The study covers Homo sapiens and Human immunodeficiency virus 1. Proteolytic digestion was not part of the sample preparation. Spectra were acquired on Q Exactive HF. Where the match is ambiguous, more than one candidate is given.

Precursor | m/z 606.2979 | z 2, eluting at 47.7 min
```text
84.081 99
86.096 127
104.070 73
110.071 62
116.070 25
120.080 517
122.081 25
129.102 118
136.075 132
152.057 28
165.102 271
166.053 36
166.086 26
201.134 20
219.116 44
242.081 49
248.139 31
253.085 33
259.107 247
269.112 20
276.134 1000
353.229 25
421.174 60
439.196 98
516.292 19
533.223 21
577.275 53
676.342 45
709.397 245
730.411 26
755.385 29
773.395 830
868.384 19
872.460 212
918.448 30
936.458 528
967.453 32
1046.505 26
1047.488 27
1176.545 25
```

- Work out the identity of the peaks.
  166.053 (y1 +M[Oxidation]); 253.085 (y2 +S); 421.174 (y4 +PA); 577.275 (y5 +R); 676.342 (y6 +V); 773.395 (y7 +P); 936.458 (y8 +Y); 276.134 (b2 +FQ); 439.196 (b3 +Y); 709.397 (y7-CH4SO); 755.385 (y7-H2O); 872.460 (y8-CH4SO); 918.448 (y8-H2O); 1046.505 (y9-H2O); 1047.488 (y9-NH3); 259.107 (b2-NH3); 248.139 (a2); 353.229 (int PVR); 516.292 (int YPVR); 120.080 (immonium F); 136.075 (immonium Y)

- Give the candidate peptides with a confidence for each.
  FQYPVRPASM[Oxidation], high